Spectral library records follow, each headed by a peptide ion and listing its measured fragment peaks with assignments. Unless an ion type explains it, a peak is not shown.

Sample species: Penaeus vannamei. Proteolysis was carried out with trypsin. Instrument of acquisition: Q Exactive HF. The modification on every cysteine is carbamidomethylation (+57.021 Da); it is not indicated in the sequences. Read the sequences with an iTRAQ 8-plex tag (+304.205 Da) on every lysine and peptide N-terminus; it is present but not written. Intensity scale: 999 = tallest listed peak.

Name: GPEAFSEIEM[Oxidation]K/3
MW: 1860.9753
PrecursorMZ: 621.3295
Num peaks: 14
102.055 243 E immonium
305.207 289 whole tag
362.228 415 b1
451.313 999 y1
534.348 170 y2-64
588.323 329 b3
598.348 202 y2
659.361 487 b4
727.393 211 y3
806.427 198 b5
875.452 129 b6-18
893.455 96 b6
1004.492 75 b7-18
1022.502 329 b7
Reliability: very high

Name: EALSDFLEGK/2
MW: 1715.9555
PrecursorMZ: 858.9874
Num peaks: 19
406.258 110 a1
434.252 999 b1
451.314 958 y1
477.296 113 a2
505.289 667 b2
508.337 626 y2
590.376 131 a3
618.375 508 b3
637.385 230 y3
705.401 125 b4
820.435 665 b5
897.534 319 y5
967.501 402 b6
1080.592 321 b7
1099.600 235 y7
1209.627 233 b8
1212.669 141 y8
1266.646 113 b9
1283.698 272 y9
Reliability: very high